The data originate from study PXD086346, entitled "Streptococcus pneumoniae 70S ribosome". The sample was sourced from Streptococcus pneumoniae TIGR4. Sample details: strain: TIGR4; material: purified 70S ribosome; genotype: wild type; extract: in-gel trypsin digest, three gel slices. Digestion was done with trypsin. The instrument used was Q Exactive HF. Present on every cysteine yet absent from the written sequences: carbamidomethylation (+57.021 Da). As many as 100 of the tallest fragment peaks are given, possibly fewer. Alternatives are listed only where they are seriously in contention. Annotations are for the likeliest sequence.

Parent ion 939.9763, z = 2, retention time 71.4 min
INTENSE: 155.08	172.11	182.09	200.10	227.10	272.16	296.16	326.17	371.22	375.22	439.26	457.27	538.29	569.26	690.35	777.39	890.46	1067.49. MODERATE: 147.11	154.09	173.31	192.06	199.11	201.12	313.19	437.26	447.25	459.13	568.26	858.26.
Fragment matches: 147.11 -> y1, 375.22 -> y3, 538.29 -> y4, 1067.49 -> y9, 200.10 -> b2, 313.19 -> b3, 182.09 -> b2-H2O, 296.16 -> b3-NH3, 569.26 -> b6-NH3, 172.11 -> a2, 272.16 -> int IGT
Peptide call: QAIGTDLLDNTAQYVEK [fairly high, 90%]
Modifications: none; Theoretical neutral mass: 1877.9371 Da; Intensity explained: 33%; Bond coverage: 6 of 16; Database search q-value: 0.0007; Protein: Uncharacterized protein (SP_1145, A0A0H2UQ82); Residues: 71-87; Species: Streptococcus pneumoniae; Neutral mass: 1877.938 Da